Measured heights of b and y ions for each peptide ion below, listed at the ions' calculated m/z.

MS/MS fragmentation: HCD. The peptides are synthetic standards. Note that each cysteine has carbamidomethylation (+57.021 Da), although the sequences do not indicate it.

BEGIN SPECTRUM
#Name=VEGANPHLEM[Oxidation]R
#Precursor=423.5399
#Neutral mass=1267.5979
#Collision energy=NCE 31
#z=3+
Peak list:
175.119 13 y1
229.118 25 b2
286.140 3 b3
322.154 19 y2
351.174 50 y5++
399.700 100 y6++
451.197 19 y3
456.721 9 y7++
492.240 5 y8++
520.751 28 y9++
564.281 47 y4
585.272 17 y10++
701.340 26 y5
798.393 54 y6
912.436 5 y7
END SPECTRUM

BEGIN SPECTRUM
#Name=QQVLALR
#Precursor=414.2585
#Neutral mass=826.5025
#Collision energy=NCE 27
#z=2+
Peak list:
175.119 21 y1
236.666 2 y4++
257.124 8 b2
286.200 3 y5++
288.203 24 y2
356.193 2 b3
359.240 84 y3
472.324 100 y4
571.393 96 y5
699.451 8 y6
END SPECTRUM

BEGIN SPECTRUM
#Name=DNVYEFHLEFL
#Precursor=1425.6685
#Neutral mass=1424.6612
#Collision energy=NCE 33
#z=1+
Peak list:
132.102 1 y1
230.077 41 b2
279.170 8 y2
329.146 68 b3
492.209 28 b4
521.297 2 y4
621.251 52 b5
658.356 54 y5
768.320 34 b6
805.424 14 y6
905.379 100 b7
934.467 4 y7
1018.463 46 b8
1097.530 4 y8
1147.505 45 b9
1196.599 1 y9
1294.574 10 b10
1310.642 2 y10
END SPECTRUM